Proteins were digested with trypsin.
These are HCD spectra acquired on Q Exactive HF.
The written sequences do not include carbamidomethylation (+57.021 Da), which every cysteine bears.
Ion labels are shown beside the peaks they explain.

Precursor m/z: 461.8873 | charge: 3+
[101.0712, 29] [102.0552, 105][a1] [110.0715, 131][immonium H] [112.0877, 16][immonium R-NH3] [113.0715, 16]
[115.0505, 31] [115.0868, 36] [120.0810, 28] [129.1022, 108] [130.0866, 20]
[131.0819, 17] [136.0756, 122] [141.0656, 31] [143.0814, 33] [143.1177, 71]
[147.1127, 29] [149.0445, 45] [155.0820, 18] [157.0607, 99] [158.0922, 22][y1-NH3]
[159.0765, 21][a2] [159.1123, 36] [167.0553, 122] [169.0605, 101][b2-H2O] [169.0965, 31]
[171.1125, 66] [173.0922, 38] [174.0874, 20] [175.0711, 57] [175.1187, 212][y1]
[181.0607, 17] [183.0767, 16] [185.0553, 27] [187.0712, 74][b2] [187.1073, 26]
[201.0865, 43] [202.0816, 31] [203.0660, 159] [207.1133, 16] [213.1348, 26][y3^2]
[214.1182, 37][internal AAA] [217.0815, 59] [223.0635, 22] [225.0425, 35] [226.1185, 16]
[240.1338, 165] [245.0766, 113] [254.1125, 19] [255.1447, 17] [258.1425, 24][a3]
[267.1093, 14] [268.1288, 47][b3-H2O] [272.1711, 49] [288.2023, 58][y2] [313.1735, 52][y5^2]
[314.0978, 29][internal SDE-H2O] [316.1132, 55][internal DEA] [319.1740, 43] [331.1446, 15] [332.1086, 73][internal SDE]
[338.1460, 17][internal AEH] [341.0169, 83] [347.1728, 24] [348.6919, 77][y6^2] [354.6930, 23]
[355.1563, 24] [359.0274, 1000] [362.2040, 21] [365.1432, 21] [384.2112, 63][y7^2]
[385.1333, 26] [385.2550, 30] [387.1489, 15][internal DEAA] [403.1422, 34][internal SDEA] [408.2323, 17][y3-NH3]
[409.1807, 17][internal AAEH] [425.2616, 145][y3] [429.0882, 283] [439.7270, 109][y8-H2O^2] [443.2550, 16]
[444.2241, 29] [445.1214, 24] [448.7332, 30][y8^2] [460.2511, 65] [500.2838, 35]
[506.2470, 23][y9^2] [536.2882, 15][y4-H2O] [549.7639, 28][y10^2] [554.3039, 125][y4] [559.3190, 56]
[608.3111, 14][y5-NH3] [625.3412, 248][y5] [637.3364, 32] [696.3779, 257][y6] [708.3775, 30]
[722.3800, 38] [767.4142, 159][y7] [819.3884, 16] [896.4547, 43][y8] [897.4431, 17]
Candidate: EGVSDEAAAEHIR
Reliability: 0.99
Other possibilities: -
Modified residues: none
Chemical formula: C56H90N18O23
Calculated mass: 1382.6426 Da
Intensity explained: 39%
Cleavages seen: 11 of 12
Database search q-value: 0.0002